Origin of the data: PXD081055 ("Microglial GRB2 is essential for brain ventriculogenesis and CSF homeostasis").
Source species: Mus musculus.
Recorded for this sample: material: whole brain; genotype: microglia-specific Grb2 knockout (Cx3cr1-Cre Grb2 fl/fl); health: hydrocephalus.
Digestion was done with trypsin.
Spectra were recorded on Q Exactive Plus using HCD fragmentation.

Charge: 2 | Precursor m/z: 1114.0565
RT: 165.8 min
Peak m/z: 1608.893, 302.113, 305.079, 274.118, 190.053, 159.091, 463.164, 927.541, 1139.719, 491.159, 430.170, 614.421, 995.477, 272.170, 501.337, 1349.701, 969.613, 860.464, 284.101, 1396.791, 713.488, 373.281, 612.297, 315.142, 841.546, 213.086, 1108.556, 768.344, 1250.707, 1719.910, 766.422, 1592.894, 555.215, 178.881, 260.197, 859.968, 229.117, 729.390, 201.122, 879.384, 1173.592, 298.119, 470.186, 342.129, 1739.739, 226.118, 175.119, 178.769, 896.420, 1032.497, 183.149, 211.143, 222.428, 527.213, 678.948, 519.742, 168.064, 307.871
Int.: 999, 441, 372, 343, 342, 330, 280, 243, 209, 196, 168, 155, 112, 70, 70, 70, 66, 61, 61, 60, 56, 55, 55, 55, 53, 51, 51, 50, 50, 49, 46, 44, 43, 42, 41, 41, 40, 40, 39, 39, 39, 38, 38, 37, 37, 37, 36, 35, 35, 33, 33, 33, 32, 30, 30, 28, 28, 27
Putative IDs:
#1 [+42.0106]-M[+15.9949]DWQPDEQGLQQVLQLLK [99%]
Mods: acetylation on the N-terminus and oxidation on M1
Chemical formula: C98H155N25O32S
Calculated mass: 2226.0991 Da
Mass error: -0.3 ppm
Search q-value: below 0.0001
Precursor neutral mass: 2226.098 Da
Stretches of unproven order: P5-Q8, G9-L10, L17-K18
Annotated peaks: {"1608.893": "y14", "302.113": "internal-DW", "305.079": "b2", "274.118": "internal-DW-CO", "190.053": "b1", "159.091": "imm W", "463.164": "a3", "1139.719": "y10", "491.159": "b3", "430.170": "internal-DWQ", "614.421": "y5", "501.337": "y4", "969.613": "y8", "860.464": "y15-NH3(2+)", "713.488": "y6", "373.281": "y3", "315.142": "internal-WQ", "841.546": "y7", "213.086": "internal-PD", "1719.910": "y15-NH3", "555.215": "b4-CH4SO", "260.197": "y2", "859.968": "y15-H2O(2+)", "470.186": "internal-QPDE", "342.129": "internal-PDE", "226.118": "internal-QP"}